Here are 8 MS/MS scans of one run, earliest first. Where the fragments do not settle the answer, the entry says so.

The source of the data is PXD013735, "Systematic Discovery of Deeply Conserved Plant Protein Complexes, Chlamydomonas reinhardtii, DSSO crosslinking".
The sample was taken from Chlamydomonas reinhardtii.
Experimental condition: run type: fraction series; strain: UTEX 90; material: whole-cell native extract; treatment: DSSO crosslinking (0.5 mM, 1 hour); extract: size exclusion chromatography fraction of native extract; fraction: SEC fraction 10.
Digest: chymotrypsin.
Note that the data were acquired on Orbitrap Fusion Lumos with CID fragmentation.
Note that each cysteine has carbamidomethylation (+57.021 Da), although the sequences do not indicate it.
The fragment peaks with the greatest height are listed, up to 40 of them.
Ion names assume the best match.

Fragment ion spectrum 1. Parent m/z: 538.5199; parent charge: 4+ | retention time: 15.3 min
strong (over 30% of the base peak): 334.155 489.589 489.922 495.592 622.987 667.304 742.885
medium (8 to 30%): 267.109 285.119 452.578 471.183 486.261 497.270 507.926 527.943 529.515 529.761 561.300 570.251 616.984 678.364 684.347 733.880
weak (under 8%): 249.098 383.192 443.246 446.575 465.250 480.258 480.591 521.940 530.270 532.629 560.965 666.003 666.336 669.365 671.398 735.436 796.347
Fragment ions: 285.119 y2 +EH; 471.183 y4 +AD; 570.251 y5 +V; 667.304 y6 +P; 334.155 y6^2; 796.347 y7 +E; 678.364 b13^2; 452.578 b13^3; 742.885 b14^2 +E; 495.592 b14^3; 527.943 b15^3 +P; 560.965 b16^3 +V; 622.987 b18^3 +AD; 666.003 b19^3 +E; 267.109 y2-H2O; 669.365 b13-H2O^2; 733.880 b14-H2O^2; 383.192 internal-GVEP; 561.300 b16^3 13C; 666.336 b19^3 13C
Assignment: ECRKAVGAKQAGVEPVADEH 0.90

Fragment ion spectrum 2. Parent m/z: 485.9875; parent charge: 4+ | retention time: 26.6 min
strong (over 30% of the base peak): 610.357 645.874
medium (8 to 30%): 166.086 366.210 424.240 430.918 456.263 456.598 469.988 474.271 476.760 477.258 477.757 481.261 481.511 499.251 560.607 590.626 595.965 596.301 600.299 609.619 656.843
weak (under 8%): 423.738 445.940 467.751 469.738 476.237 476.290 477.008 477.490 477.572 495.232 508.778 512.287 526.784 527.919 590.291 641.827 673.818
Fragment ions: 366.210 y6^2; 673.818 y13^2; 495.232 y14^3 +H; 609.619 y17^3 +M[Oxidation]VP; 469.738 p-CH4SO^4; 469.988 p-CH4SO^4 13C
Assignment: LM[Oxidation]VPHGEGGDAEARRSEL isolated at M+1 0.70 / none of these 0.30

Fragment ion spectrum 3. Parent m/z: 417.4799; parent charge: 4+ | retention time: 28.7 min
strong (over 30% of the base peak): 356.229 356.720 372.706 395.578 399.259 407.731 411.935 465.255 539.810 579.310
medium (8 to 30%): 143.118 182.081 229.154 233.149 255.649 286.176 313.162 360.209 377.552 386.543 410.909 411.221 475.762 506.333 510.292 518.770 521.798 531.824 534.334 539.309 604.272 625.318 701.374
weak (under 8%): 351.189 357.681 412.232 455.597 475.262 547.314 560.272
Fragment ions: 182.081 y1 +Y; 411.221 y3 +TK; 510.292 y4 +V; 255.649 y4^2; 625.318 y5 +D; 313.162 y5^2; 465.255 b10^2; 521.798 b11^2 +I; 579.310 b12^2 +D; 386.543 b12^3
Assignment: AAKDKSSAAVIDVTKY 0.90

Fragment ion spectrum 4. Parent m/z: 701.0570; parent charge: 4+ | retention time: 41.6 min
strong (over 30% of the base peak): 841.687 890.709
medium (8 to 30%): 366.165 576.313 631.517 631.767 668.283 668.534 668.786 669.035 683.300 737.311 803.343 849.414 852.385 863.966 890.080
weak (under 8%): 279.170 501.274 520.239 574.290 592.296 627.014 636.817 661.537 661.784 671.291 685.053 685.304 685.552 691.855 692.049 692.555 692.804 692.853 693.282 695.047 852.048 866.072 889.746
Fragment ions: 279.170 y2 +FL; 592.296 y5 +PTD; 661.537 y22^4; 683.300 y23^4 +S; 737.311 b19^3; 803.343 b21^3 +PT; 841.687 b22^3 +D; 890.709 b23^3 +F; 574.290 y5-H2O; 661.784 y22^4 13C
Assignment: ASAPRTEDCVGCKRCETACPTDFL 0.60 / none of these 0.40

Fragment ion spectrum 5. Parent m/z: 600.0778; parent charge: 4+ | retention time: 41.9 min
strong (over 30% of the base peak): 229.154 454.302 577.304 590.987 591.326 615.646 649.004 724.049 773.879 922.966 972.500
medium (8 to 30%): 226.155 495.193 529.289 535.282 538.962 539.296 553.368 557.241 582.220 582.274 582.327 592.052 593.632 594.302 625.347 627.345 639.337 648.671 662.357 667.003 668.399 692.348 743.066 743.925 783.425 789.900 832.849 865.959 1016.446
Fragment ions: 229.154 y2 +PL; 454.302 y4 +PK; 553.368 y5 +V; 668.399 y6 +D; 783.425 y7 +D; 590.987 y16^3; 743.066 y20^3; 627.345 b6; 538.962 b15^3; 577.304 b16^3 +D; 922.966 b17^2 +D; 615.646 b17^3; 972.500 b18^2 +V; 648.671 b18^3; 226.155 internal-PK; 539.296 b15^3 13C; 591.326 y16^3 13C; 649.004 b18^3 13C
Assignment: VAKQAEGKAPRFYPADDVPKPL 0.90

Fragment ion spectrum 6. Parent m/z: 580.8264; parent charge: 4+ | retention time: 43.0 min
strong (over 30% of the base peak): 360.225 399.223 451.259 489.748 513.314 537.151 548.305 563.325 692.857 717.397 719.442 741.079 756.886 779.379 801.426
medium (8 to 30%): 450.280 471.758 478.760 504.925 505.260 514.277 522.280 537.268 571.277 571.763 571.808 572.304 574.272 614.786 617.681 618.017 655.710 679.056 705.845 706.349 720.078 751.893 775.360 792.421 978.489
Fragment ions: 719.442 y6; 360.225 y6^2; 617.681 y17^3; 679.056 y19^3 +AI; 717.397 y20^3 +D; 741.079 y21^3 +A; 751.893 b15^2; 801.426 b16^2 +V; 792.421 b16-H2O^2; 618.017 y17^3 13C
Assignment: VADAISSLKERTGSSVPAIKKY 0.90

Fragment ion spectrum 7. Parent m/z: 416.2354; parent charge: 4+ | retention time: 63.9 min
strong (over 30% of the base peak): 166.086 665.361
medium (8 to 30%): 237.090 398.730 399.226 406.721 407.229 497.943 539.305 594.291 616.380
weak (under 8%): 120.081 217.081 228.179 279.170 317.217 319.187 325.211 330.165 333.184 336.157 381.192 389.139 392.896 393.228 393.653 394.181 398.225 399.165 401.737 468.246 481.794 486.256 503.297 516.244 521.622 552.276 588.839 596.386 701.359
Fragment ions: 166.086 y1 +F; 325.211 y5^2; 481.794 y8^2 +ALE; 539.305 y9^2 +D; 588.839 y10^2 +V; 392.896 y10^3; 497.943 y13^3 +DSI; 521.622 y14^3 +A; 486.256 b5; 468.246 b5-H2O; 399.226 internal-IVDA; 120.081 immonium F; 393.228 y10^3 13C
Assignment: VADSIVDALEKRKAF 0.99

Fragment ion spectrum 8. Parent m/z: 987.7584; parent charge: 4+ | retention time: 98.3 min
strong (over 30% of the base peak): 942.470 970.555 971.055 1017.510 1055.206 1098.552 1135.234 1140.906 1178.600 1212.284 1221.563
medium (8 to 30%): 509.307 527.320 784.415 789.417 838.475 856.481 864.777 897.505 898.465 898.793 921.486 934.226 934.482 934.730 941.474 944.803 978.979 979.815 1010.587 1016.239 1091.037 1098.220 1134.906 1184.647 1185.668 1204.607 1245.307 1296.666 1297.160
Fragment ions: 1221.563 y11; 789.417 y21^3; 1296.666 y23^2 +PE; 864.777 y23^3; 898.465 y24^3 +T; 941.474 y25^3 +E; 979.815 y26^3 +D; 1017.510 y27^3 +I; 1055.206 y28^3 +I; 1098.220 y29^3 +E; 1140.906 y30^3 +Q; 1178.600 y31^3 +I; 1212.284 y32^3 +T; 1245.307 y33^3 +V; 934.226 y33^4; 527.320 b5; 784.415 b7 +QE; 897.505 b8 +I; 1010.587 b9 +I; 509.307 b5-H2O; 898.793 y24^3 13C; 934.482 y33^4 13C; 934.730 y33^4 13C2; 1098.552 y29^3 13C; 1297.160 y23^2 13C
Assignment: VNVTIQEIIDETPEIVIKPESQHLPGVEAAEEKEY isolated at M+1 0.90